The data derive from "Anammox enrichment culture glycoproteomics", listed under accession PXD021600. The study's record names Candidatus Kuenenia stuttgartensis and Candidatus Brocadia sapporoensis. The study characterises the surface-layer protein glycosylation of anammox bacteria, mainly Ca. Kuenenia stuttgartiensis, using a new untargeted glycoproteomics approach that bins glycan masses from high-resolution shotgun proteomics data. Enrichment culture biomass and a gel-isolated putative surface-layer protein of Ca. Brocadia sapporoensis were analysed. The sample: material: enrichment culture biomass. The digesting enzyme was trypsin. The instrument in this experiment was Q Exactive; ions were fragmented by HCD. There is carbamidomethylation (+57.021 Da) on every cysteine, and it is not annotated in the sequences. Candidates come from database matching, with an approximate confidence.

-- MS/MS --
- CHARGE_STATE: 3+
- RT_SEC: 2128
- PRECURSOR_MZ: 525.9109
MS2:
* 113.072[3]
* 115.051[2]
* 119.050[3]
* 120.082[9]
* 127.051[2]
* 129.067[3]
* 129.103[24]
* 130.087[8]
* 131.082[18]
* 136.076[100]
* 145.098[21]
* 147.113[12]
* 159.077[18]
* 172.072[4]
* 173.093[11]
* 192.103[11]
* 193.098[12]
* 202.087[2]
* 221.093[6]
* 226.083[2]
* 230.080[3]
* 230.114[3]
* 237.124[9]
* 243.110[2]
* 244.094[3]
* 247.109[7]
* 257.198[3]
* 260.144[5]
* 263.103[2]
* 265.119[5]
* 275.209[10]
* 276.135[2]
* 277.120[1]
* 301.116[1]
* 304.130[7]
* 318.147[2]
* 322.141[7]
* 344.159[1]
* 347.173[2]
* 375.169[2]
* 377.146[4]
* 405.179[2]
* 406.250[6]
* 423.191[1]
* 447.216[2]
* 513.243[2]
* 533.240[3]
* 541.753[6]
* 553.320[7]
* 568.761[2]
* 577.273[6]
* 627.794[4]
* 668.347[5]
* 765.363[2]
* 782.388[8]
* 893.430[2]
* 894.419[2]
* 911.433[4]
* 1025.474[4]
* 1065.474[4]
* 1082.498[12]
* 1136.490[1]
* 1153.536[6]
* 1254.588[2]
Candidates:
- TGYTAGNENDFMKK | 0.99
PTMs: none
Intensity explained: 92%
Bonds covered: 12 of 13
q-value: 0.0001
Protein match: Nitrite oxidoreductase subunit A (narG, Q1PZD8)
Position in protein: 1124-1137
Taxon: Kuenenia stuttgartiensis
Precursor neutral mass: 1574.711 Da
Fragment matches:
120.08  F immonium
129.07  AG internal
129.10  y(1)-H2O
130.09  y(1)-NH3
131.08  a(2)
136.08  Y immonium
145.10  TA-CO internal
147.11  y(1)
159.08  b(2)
172.07  GN internal
173.09  TA internal
193.10  GY-CO internal
221.09  GY internal
226.08  NE-H2O internal
230.08  ND internal
230.11  TAG internal
237.12  YT-CO internal
243.11  AGN internal
244.09  NE internal
247.11  YT-H2O internal
257.20  y(2)-H2O
260.14  MK internal
263.10  DF internal
265.12  YT internal
275.21  y(2)
301.12  GNE internal
304.13  b(3)-H2O
322.14  b(3)
344.16  TAGN internal
377.15  NDF internal
405.18  b(4)-H2O
406.25  y(3)
423.19  b(4)
447.22  y(7)-H2O^2+
513.24  y(8)^2+
533.24  b(6)-H2O
541.75  y(9)^2+
553.32  y(4)
568.76  y(10)-NH3^2+
577.27  y(10)^2+
627.79  y(11)^2+
668.35  y(5)
765.36  y(6)-NH3
782.39  y(6)
893.43  y(7)-H2O
911.43  y(7)
1025.47  y(8)
1065.47  y(9)-NH3
1082.50  y(9)
1153.54  y(10)
1254.59  y(11)